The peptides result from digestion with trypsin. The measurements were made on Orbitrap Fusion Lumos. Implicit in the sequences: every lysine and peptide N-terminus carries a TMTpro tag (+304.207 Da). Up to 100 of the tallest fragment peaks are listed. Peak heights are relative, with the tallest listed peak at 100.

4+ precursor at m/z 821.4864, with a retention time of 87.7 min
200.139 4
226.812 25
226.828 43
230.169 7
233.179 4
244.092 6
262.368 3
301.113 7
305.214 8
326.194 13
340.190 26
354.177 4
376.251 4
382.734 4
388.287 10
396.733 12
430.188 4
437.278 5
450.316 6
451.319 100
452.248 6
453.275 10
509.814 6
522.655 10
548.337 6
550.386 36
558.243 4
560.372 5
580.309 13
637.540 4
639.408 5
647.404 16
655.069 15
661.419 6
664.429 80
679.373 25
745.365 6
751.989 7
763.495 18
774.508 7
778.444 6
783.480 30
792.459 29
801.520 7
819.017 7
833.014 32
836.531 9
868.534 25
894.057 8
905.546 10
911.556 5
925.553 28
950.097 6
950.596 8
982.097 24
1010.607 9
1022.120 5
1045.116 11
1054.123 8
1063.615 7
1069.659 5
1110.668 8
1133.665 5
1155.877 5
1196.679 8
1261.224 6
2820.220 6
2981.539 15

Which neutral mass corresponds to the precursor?
(m/z − 1.00728) × 4 = 3281.916 Da.

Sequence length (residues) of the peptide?
22 residues long.

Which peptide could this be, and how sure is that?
{"M(+15.99)QVILLDKVANLGSLGDQVNVK": "secure, 99%"}

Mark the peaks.
* 451.319 = y1
* 550.386 = y2
* 664.429 = y3
* 763.495 = y4
* 452.248 = b1
* 580.309 = b2
* 679.373 = b3
* 792.459 = b4
* 905.546 = b5
* 783.480 = b8^2
* 833.014 = b9^2
* 868.534 = b10^2
* 925.553 = b11^2
* 982.097 = b12^2
* 1010.607 = b13^2
* 1054.123 = b14^2
* 1110.668 = b15^2
* 1196.679 = b17^2
* 647.404 = y3-NH3
* 1069.659 = b7-CH4SO
* 1045.116 = b14-H2O^2
* 244.092 = internal-DQ
* 301.113 = internal-GDQ
* 548.337 = internal-DK
* 661.419 = internal-LDK
* 774.508 = internal-LLDK
* 305.214 = tag ion

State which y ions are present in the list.
y1, y2, y3 and y4.

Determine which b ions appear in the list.
b1, b2, b3, b4, b5, b8, b9, b10, b11, b12, b13, b14, b15 and b17.

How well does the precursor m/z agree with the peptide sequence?
That is an error of -1.1 ppm, since the calculated m/z is 821.4873.